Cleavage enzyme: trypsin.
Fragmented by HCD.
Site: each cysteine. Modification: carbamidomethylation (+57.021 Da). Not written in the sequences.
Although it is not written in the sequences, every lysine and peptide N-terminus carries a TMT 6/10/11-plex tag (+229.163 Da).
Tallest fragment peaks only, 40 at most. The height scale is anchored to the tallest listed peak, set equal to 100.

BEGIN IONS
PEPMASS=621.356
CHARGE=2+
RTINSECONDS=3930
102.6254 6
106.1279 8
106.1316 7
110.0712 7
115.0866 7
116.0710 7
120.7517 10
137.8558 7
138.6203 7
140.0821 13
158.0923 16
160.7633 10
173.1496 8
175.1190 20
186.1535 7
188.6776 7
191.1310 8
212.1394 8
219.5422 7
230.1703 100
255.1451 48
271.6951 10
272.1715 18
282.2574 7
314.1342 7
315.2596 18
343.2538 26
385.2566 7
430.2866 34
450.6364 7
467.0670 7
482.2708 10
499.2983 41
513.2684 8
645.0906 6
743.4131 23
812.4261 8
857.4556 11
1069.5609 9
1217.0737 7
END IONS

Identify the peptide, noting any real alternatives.
- LSPTDNLPR (prob. 99%)

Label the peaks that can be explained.
158.0923	y1-NH3
175.1190	y1
230.1703	intact tag
255.1451	y2-NH3
272.1715	y2
314.1342	PTD internal
315.2596	a1
343.2538	b1
385.2566	y3
430.2866	b2
482.2708	y4-NH3
499.2983	y4
743.4131	b5
812.4261	y7
857.4556	b6

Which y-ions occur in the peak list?
y1, y2, y3, y4 and y7.